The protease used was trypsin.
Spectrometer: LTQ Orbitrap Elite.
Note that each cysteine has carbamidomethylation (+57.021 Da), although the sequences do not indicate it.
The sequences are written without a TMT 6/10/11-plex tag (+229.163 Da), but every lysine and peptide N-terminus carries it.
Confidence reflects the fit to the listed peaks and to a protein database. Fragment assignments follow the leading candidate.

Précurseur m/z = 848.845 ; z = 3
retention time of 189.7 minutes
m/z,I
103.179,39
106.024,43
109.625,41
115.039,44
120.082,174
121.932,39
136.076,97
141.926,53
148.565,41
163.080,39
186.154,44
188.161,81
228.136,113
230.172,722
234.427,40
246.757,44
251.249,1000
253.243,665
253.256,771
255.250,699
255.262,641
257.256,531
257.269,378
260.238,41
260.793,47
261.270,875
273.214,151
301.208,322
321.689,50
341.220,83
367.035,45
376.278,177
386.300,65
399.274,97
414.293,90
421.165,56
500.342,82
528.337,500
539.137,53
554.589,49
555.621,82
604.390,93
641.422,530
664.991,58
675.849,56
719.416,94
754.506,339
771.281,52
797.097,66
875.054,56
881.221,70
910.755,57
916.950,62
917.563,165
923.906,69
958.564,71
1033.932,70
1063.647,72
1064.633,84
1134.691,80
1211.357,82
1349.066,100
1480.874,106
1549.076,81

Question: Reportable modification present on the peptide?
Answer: Modifications to report: none.

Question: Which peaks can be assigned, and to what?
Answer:
- y1, 376.278
- y3, 604.390
- y4, 719.416
- y9, 1480.874
- b1, 301.208
- b2, 414.293
- b3, 528.337
- b4, 641.422
- b5, 754.506
- b6, 917.563
- b7, 1064.633
- a1, 273.214
- a2, 386.300
- a3, 500.342
- internal-LNL, 341.220
- Imm-F, 120.082
- Imm-Y, 136.076
- cleaved tag, 230.172

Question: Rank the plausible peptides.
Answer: ALNLIYFFTVGKDEVK (confident, 99%)

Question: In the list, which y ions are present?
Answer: y1, y3, y4 and y9.